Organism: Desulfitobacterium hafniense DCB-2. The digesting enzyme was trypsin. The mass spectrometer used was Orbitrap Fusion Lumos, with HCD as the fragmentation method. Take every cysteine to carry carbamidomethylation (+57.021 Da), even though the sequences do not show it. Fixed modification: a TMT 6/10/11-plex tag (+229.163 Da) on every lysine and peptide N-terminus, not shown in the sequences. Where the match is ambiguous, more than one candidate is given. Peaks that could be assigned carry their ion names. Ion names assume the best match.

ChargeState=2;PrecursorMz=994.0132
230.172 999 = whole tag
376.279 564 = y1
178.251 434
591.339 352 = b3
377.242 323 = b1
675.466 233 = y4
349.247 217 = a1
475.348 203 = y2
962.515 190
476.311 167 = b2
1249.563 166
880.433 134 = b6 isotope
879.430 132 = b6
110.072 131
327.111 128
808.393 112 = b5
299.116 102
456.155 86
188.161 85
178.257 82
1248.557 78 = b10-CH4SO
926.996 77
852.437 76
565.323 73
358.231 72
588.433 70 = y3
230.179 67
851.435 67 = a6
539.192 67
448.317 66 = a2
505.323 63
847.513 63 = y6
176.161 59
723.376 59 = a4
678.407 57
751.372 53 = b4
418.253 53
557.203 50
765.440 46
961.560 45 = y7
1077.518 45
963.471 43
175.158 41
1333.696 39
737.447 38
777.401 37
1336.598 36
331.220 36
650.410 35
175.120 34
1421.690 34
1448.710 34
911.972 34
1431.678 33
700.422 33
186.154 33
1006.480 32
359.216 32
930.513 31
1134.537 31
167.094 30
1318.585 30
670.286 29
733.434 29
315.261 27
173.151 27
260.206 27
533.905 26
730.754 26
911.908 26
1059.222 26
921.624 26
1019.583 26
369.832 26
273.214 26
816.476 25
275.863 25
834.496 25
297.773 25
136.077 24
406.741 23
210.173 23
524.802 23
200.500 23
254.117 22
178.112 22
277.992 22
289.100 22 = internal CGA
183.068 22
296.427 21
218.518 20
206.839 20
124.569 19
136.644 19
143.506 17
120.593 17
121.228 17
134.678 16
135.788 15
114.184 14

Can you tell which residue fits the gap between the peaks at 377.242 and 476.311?
The step is 99.069; valine (V) has residue mass 99.068 and matches it.

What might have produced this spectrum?
FVDCGAM(+15.99)NGDSLVK
Confidence: near certain, 99%

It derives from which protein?
Methyltransferase FkbM family (Dhaf_4179, B8FTU5), residues 210 to 223.

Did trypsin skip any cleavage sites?
No, none.